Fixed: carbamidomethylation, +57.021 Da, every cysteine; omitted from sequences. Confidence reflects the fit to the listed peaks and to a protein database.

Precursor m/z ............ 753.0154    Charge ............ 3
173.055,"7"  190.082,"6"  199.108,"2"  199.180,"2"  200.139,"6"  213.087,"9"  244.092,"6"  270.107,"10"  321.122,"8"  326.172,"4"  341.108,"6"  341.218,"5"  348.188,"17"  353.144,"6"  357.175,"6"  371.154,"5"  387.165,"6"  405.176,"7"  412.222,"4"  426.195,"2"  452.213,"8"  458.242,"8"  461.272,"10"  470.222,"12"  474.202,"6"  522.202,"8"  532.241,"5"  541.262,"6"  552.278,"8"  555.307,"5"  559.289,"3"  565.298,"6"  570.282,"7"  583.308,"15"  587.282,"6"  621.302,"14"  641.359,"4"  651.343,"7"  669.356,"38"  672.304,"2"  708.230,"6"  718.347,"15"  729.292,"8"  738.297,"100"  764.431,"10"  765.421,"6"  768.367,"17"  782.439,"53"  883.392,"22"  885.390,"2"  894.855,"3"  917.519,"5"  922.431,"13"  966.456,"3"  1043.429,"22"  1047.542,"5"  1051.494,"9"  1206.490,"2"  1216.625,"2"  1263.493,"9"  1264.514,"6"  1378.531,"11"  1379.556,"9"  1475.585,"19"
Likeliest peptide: KAPDGTVIPN[Deamidated]GYCDFCLGGSK, 99%
Elemental formula: C97H149N25O33S2 | Residues whose order the peaks leave open: K1-A2, P3-D4, G5-T6, G18-K21
Fragment ions: y4 at 348.188, y5 at 461.272, y6 at 621.302, y7 at 768.367, y8 at 883.392, y9 at 1043.429, y10 at 1206.490, y11 at 1263.493, y12 at 1378.531, y13 at 1475.585, y13^2+ at 738.297, b2 at 200.139, b4 at 412.222, b6 at 570.282, b7 at 669.356, b8 at 782.439, y13-H2O^2+ at 729.292, b5-NH3 at 452.213, b6-H2O at 552.278, b7-H2O at 651.343, b7-H2O^2+ at 326.172, b8-H2O at 764.431, b8-NH3 at 765.421, a7 at 641.359, int DG at 173.055, int PD at 213.087, int PDG at 270.107, int PDGT at 371.154, int PDGTV at 470.222, int PDGTVI at 583.308, int PN[Deamidated]GYCD at 708.230

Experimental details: Taxon: Homo sapiens. Conditions of this sample: strain: K562; treatment: none (nuclear proteome); extract: nuclear extract, FASP digest; method: label-free, SAX fractionation; fraction: SAX pH 6. Enzymatic digestion was performed using trypsin. The technique used to fragment the peptides was HCD.